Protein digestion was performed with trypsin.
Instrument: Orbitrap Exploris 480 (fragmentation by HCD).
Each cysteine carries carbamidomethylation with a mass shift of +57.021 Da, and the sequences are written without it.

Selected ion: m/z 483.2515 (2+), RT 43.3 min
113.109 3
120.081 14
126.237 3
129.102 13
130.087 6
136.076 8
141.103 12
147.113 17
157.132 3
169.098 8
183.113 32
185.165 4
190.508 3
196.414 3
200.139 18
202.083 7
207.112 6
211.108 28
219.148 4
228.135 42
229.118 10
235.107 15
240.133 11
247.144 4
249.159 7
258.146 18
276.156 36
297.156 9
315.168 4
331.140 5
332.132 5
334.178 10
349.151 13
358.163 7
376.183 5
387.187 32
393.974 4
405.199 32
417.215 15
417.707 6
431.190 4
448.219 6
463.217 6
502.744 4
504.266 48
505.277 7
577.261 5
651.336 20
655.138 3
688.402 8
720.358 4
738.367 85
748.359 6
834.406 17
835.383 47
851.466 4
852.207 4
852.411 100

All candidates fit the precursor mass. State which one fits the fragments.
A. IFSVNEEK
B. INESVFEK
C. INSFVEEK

C, which is INSFVEEK. Matched fragment ions of the b and y series: 4 for A, 5 for B and 9 for C.

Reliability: 0.99
Identified fragments: y1 (147.11); y2 (276.16); y3 (405.20); y4 (504.27); y5 (651.34); y6 (738.37); y7 (852.41); b2 (228.14); b3 (315.17); y1-H2O (129.10); y1-NH3 (130.09); y2-H2O (258.15); y3-H2O (387.19); y6-H2O (720.36); y7-H2O (834.41); y7-NH3 (835.38); y7-H2O^2 (417.71); b2-NH3 (211.11); b3-H2O (297.16); a2 (200.14); internal-NS (202.08); internal-SF-CO (207.11); internal-FV-CO (219.15); internal-VE (229.12); internal-SF (235.11); internal-FV (247.14); internal-NSF-H2O (331.14); internal-SFV (334.18); internal-NSF (349.15); internal-VEE (358.16); internal-NSFV (448.22); internal-SFVE (463.22); imm. F (120.08)